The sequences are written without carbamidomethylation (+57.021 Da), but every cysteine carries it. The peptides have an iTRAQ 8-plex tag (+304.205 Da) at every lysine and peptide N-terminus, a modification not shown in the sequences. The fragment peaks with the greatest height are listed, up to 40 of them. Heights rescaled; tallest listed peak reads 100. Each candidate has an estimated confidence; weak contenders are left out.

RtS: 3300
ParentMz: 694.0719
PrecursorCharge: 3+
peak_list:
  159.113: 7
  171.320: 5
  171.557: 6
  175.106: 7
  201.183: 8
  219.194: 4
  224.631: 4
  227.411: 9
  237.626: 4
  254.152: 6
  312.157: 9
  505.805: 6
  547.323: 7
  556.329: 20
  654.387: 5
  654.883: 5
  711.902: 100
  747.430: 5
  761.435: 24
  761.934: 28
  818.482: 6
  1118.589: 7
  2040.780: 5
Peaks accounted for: 175.106: y2; 505.805: b4++; 556.329: b5++; 654.387: b7++; 711.902: b8++; 761.435: b9++; 547.323: b5-H2O++; 654.883: b7++ 13C; 761.934: b9++ 13C
Proposed peptides:
* SKEGTPVDVILASVG [0.90]
Modifications: only the fixed ones; Elemental formula: C78[13C]14H158N22[15N]2O29; Monoisotopic mass: 2079.2037 Da; Share of listed intensity explained: 71%; Bonds covered: 6 of 14; Precursor neutral mass: 2079.194 Da; Residues whose order the peaks leave open: S1-G4, P6-V7, I10-S13, V14-G15

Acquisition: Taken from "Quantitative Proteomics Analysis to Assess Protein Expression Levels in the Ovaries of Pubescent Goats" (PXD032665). Taxon: Capra hircus. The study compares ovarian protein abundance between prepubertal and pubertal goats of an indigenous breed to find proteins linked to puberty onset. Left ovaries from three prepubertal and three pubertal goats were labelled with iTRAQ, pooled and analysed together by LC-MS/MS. Recorded for this sample: strain: Anhui white goat; material: ovary; itraq mix: prepubertal and pubertal ovaries. Protease for the digest: trypsin. The mass spectrometer used for acquisition was Q Exactive HF.